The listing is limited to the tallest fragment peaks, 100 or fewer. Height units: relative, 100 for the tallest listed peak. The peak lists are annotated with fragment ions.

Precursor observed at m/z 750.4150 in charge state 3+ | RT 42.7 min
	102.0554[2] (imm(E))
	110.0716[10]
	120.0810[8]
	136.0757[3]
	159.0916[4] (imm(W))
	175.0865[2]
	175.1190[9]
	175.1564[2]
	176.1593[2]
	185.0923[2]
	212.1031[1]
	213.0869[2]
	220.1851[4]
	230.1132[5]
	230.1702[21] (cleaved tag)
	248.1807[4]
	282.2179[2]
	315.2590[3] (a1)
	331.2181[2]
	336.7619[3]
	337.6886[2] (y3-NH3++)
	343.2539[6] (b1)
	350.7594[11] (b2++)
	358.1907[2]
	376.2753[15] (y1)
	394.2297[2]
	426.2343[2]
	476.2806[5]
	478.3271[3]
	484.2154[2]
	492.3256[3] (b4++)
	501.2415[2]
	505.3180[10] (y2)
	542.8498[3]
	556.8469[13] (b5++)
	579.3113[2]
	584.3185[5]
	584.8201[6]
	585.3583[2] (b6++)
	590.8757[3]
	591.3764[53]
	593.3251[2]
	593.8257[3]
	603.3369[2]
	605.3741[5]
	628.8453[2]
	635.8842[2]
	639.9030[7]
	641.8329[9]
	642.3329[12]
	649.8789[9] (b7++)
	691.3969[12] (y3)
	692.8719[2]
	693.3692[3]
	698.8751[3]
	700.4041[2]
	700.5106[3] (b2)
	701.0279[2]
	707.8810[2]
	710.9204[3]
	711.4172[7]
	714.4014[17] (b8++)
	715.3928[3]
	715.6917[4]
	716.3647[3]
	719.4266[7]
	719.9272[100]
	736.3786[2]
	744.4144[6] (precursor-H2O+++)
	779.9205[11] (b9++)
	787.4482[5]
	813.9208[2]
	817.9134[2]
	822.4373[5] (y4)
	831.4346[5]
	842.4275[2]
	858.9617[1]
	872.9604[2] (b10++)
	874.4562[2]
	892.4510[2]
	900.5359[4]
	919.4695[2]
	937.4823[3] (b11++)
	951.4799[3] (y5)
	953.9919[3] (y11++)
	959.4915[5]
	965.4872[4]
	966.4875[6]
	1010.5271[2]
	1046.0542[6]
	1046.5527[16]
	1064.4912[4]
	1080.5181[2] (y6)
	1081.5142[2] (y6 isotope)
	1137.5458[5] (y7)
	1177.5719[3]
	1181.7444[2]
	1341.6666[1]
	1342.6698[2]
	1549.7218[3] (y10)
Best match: [TMT6plex]-IK[TMT6plex]PWEGEEMWEK[TMT6plex] [confident]
Theoretical neutral mass: 2248.2171 Da
Precursor mass error: +2.7 ppm
Share of listed intensity explained: 30%
Taxon: Oceanidesulfovibrio marinus
Measured neutral mass: 2248.223 Da
Specificity: one end was not made by the enzyme
Order not shown by the fragments: P3-W4

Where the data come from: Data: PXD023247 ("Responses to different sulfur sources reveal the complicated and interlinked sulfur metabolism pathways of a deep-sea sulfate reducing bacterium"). In terms of species, the sample is from Oceanidesulfovibrio marinus. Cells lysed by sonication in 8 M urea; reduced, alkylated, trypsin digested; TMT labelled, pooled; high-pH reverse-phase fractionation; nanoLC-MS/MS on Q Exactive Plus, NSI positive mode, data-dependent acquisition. The proteins were cleaved with trypsin. MS/MS on Q Exactive Plus, fragmentation by HCD.